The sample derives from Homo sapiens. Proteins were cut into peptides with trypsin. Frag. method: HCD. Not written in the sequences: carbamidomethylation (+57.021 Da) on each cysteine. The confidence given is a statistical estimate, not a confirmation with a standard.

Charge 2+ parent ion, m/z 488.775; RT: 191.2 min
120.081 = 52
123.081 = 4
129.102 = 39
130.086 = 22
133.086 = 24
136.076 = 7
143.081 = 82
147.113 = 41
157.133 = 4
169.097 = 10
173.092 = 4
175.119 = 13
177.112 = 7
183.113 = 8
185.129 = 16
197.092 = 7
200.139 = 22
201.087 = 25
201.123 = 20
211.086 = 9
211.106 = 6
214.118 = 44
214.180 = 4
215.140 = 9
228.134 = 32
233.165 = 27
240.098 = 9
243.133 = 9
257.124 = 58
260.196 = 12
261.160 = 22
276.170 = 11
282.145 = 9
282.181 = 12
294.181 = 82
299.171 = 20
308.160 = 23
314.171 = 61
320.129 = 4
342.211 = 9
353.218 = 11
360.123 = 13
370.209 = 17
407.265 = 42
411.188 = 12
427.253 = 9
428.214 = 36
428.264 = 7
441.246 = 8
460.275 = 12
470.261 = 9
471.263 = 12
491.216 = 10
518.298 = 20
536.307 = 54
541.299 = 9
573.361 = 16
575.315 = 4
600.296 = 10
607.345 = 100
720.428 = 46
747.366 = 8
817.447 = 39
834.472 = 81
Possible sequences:
* (carb)-VNLAELFK	0.99
PTMs: carbamylation on the N-terminus | Matched intensity: 76% | Cleavages seen: 7 of 7 | Residues whose order the peaks leave open: none
Peak annotations: 120.081 [imm(F)], 129.102 [y1-H2O], 130.086 [y1-NH3], 143.081 [b1], 147.113 [y1], 157.133 [internal LA-CO], 173.092 [internal AE-CO], 185.129 [internal LA], 200.139 [internal NL-CO], 201.087 [internal AE], 215.140 [internal EL-CO], 228.134 [internal NL], 233.165 [internal LF-CO], 240.098 [b2-NH3], 243.133 [internal EL], 257.124 [b2], 261.160 [internal LF], 276.170 [y2-H2O], 294.181 [y2], 299.171 [internal NLA], 314.171 [internal LAE], 342.211 [a3], 370.209 [b3], 407.265 [y3], 427.253 [internal LAEL], 428.214 [internal NLAE], 441.246 [b4], 518.298 [y4-H2O], 536.307 [y4], 607.345 [y5], 720.428 [y6], 817.447 [y7-NH3], 834.472 [y7]